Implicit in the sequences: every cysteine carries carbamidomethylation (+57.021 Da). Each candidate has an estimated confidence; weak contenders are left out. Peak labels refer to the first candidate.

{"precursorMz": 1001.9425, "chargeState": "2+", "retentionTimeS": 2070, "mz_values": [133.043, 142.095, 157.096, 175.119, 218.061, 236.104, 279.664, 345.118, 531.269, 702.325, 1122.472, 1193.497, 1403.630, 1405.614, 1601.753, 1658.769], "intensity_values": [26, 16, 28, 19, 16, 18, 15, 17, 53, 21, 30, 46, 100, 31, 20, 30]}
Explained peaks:
m/z 175.12: y1 +R
m/z 531.27: y4 +PCV
m/z 1122.47: y9
m/z 1193.50: y10 +A
m/z 1403.63: y12 +PL
m/z 702.33: y12(2+)
m/z 1601.75: y14 +PT
m/z 1658.77: y15 +G
m/z 345.12: b3 +SPC
m/z 157.10: a2
m/z 218.06: internal-CG
m/z 133.04: imm(C(cam))
Peptide matches:
  SPCGPTPLANSCTEPCVR | 90%
Modified residues: only the fixed ones
Formula: C80H131N25O29S3
Calculated mass: 2001.8707 Da
Precursor error: -0.1 ppm
Backbone bonds with an ion: 7 of 17
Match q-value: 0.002
Neutral mass: 2001.870 Da

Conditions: Proteins recovered from the wall material of a royal tomb were analysed by metaproteomics, without prior assumptions, to identify proteins and their taxonomic origins and so reconstruct the materials used in consecration rituals. One wall sample was prepared with short or long SDS-PAGE migration, with or without cysteine-modifying reagents. Experimental condition: material: tomb wall material. Protein cleavage by trypsin. MS/MS acquired on Orbitrap Exploris 480.